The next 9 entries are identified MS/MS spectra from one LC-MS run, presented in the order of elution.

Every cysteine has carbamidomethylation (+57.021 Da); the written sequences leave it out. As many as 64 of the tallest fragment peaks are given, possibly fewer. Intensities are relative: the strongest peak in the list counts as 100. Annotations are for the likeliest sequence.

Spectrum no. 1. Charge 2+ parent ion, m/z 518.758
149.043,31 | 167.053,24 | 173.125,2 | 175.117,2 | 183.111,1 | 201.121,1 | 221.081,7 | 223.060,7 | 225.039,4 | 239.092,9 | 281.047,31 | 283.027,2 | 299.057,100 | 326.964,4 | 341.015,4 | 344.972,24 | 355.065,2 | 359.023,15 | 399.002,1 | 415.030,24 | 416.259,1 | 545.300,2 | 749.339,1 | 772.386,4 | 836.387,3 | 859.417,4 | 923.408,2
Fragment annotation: 173.125 (a2) | 175.117 (y1) | 183.111 (b2-H2O) | 201.121 (b2) | 416.259 (y4) | 545.300 (y5) | 772.386 (y8-CH4SO) | 836.387 (y8) | 859.417 (y9-CH4SO) | 923.408 (y9)
Best hit: ISSGM(ox)EGIAR
Assignment confidence: high, 90%
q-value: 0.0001
Protein's organism: Arabidopsis thaliana
Measured neutral mass: 1035.501 Da

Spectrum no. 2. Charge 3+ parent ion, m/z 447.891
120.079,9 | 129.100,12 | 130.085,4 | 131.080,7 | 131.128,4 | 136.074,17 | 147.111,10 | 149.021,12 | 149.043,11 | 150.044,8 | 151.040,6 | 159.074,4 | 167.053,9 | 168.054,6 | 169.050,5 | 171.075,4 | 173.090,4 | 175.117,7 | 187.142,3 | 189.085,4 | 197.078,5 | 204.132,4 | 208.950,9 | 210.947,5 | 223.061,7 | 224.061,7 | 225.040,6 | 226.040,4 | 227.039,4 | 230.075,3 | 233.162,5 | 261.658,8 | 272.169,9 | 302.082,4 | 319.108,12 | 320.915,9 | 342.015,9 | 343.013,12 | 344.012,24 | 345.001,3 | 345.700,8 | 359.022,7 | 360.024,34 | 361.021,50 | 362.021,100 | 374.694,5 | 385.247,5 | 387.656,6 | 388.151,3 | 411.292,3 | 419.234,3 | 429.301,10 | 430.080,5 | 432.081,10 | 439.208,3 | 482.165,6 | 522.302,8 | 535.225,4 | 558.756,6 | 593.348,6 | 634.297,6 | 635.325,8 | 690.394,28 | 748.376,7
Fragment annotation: 131.080 (a2) | 136.074 (Y immonium) | 159.074 (b2) | 175.117 (y1) | 261.658 (y4^2) | 272.169 (y2) | 345.700 (y6^2) | 385.247 (y3) | 522.302 (y4) | 593.348 (y5) | 690.394 (y6)
Best hit: ASTDNYPAHIPR
Assignment confidence: very high, 99%
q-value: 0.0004
Measured neutral mass: 1340.651 Da

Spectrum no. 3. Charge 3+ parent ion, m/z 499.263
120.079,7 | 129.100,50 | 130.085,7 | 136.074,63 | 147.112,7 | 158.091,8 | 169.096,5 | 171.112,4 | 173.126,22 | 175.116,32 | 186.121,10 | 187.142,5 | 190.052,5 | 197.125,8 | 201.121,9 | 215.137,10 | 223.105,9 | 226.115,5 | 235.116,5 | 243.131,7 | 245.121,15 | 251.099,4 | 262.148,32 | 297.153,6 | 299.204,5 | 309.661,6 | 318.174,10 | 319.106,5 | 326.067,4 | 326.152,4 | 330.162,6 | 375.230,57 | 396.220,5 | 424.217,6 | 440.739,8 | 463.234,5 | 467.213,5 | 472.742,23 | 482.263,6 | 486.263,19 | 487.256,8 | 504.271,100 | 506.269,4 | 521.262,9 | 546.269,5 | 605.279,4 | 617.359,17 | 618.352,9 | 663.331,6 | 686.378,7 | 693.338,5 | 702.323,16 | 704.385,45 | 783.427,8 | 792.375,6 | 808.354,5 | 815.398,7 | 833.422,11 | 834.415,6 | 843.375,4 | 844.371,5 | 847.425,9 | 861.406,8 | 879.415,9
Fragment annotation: 136.074 (Y immonium) | 158.091 (y1-NH3) | 169.096 (b2-NH3) | 173.126 (internal SL-CO) | 175.116 (y1) | 186.121 (b2) | 201.121 (internal SL) | 215.137 (internal LE-CO) | 223.105 (internal SY-CO) | 243.131 (internal LE) | 245.121 (y2-NH3) | 251.099 (internal SY) | 262.148 (y2) | 299.204 (b3) | 330.162 (internal ESL) | 375.230 (y3) | 396.220 (b4-NH3) | 482.263 (b5-H2O) | 486.263 (y4-H2O) | 504.271 (y4) | 617.359 (y5) | 663.331 (b6) | 686.378 (y6-H2O) | 704.385 (y6) | 792.375 (b7) | 833.422 (y7) | 861.406 (b8-H2O) | 879.415 (b8)
Best hit: GKLNSYESLELSR
Assignment confidence: very high, 98%
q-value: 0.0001
Measured neutral mass: 1494.767 Da

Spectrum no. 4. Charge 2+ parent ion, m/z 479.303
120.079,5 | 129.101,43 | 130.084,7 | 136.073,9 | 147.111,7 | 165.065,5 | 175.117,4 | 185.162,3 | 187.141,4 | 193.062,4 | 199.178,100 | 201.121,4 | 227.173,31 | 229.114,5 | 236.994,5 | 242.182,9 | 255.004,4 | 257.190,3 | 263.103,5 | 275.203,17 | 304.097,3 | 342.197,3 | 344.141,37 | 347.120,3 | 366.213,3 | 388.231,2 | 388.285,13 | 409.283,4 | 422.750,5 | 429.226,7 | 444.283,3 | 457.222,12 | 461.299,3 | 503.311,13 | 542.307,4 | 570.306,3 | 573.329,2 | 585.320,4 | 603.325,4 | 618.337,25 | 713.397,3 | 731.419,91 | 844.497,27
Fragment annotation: 129.101 (y1-H2O) | 130.084 (y1-NH3) | 147.111 (y1) | 199.178 (a2) | 201.121 (internal LD-CO) | 227.173 (b2) | 229.114 (internal LD) | 242.182 (internal LK) | 275.203 (y2) | 342.197 (internal LLD) | 344.141 (internal LDD) | 366.213 (y6^2) | 388.285 (y3) | 422.750 (y7^2) | 457.222 (internal LLDD) | 503.311 (y4) | 542.307 (a5) | 570.306 (b5) | 618.337 (y5) | 731.419 (y6) | 844.497 (y7)
Best hit: LLLDDLKK
Assignment confidence: very high, 99%
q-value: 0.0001
Measured neutral mass: 956.591 Da

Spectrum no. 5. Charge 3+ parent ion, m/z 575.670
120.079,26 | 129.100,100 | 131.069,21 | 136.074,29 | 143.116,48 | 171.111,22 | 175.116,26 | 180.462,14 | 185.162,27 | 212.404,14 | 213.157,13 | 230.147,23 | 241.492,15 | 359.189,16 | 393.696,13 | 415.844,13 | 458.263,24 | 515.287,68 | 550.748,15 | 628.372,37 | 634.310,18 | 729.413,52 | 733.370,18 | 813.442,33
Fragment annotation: 175.116 (y1) | 230.147 (b2) | 359.189 (b3) | 458.263 (y4) | 515.287 (y5) | 628.372 (y6) | 729.413 (y7)
Best hit: TKEPKVDVVTLGPSVR
Assignment confidence: high, 90%
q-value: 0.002
Measured neutral mass: 1723.988 Da

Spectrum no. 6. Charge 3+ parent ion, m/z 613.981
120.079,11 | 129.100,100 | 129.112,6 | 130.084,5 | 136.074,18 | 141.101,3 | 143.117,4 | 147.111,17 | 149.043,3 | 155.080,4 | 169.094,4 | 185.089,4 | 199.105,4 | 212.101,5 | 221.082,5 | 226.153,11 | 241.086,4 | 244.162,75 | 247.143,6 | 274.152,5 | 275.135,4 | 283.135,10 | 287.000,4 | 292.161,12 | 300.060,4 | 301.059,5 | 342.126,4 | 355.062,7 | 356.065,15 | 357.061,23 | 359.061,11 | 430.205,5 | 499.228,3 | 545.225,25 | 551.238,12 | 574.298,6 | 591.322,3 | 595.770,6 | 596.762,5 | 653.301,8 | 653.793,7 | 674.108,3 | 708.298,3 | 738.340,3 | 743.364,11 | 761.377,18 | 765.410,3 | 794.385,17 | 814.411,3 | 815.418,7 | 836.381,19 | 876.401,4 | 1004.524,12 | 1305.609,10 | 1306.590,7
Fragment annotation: 120.079 (F immonium) | 129.100 (y1-H2O) | 130.084 (y1-NH3) | 136.074 (Y immonium) | 147.111 (y1) | 212.101 (internal PGG) | 226.153 (y2-H2O) | 244.162 (y2) | 274.152 (b2-H2O) | 275.135 (b2-NH3) | 283.135 (internal PGGA) | 292.161 (b2) | 430.205 (internal PGGAF) | 545.225 (internal PGGAFD) | 794.385 (y7) | 836.381 (b8) | 1004.524 (y9)
Best hit: KYPGGAFDPLGYSKDPK
Assignment confidence: high, 90%
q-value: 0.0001
Protein's organism: Arabidopsis thaliana
Measured neutral mass: 1838.921 Da

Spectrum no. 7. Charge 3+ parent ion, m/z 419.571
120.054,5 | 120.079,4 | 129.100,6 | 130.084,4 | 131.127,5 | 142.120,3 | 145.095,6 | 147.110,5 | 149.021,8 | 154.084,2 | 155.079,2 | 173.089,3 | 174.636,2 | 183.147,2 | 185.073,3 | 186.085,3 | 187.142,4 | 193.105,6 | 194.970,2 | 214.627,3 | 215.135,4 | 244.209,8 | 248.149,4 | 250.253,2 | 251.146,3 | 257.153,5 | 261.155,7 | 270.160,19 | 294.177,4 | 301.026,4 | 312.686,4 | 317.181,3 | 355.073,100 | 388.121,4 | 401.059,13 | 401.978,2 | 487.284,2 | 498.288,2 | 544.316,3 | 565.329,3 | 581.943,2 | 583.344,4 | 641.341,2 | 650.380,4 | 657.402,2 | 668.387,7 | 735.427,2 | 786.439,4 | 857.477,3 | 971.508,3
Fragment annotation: 120.079 (F immonium) | 129.100 (y1-H2O) | 130.084 (y1-NH3) | 147.110 (y1) | 187.142 (a2) | 215.135 (b2) | 294.177 (y2) | 544.316 (y4) | 657.402 (y5) | 786.439 (y6) | 857.477 (y7) | 971.508 (y8)
Best hit: LTANAEIHLFK
Assignment confidence: high, 90%
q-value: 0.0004
Protein's organism: Arabidopsis thaliana
Measured neutral mass: 1255.691 Da

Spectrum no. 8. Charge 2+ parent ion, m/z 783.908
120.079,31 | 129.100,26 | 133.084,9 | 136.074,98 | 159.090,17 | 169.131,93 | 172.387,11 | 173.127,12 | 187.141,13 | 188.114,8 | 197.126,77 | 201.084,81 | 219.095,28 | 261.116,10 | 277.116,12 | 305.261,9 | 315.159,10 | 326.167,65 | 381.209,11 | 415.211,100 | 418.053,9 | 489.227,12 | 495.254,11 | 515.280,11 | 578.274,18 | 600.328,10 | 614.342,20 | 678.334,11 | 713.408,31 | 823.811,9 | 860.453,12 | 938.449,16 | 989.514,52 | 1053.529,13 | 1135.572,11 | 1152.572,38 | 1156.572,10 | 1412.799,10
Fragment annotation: 120.079 (F immonium) | 136.074 (Y immonium) | 187.141 (a2) | 197.126 (b2-H2O) | 201.084 (y2-H2O) | 219.095 (y2) | 277.116 (internal FE) | 326.167 (internal PVE) | 415.211 (y4) | 489.227 (internal EYPV) | 515.280 (b5) | 578.274 (y5) | 614.342 (b6) | 713.408 (b7) | 989.514 (b9) | 1152.572 (b10)
Best hit: LTGKDVVFEYPVEA
Assignment confidence: high, 90%
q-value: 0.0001
Measured neutral mass: 1565.801 Da

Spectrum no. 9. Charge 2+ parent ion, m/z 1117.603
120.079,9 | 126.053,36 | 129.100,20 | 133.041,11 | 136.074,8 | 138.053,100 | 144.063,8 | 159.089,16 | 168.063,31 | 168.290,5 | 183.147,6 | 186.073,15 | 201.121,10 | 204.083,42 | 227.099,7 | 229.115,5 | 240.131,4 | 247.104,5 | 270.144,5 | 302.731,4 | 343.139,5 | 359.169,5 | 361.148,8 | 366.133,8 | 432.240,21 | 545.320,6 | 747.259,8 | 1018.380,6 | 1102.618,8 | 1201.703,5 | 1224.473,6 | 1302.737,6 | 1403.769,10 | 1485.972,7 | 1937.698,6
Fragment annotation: 129.100 (y1-H2O) | 201.121 (a2) | 229.115 (b2) | 432.240 (y4) | 545.320 (y5) | 1102.618 (y10) | 1201.703 (y11) | 1302.737 (y12) | 1403.769 (y13)
Best hit: IDTDSSVLTTVTLTEILPSTK
Assignment confidence: high, 90%
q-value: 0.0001
Measured neutral mass: 2233.191 Da

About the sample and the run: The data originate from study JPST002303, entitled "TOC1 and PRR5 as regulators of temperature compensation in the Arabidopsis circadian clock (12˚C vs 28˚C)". Organism(s): Arabidopsis thaliana. Proteins were proteolysed with trypsin. MS/MS on Orbitrap Exploris 480, fragmentation by HCD.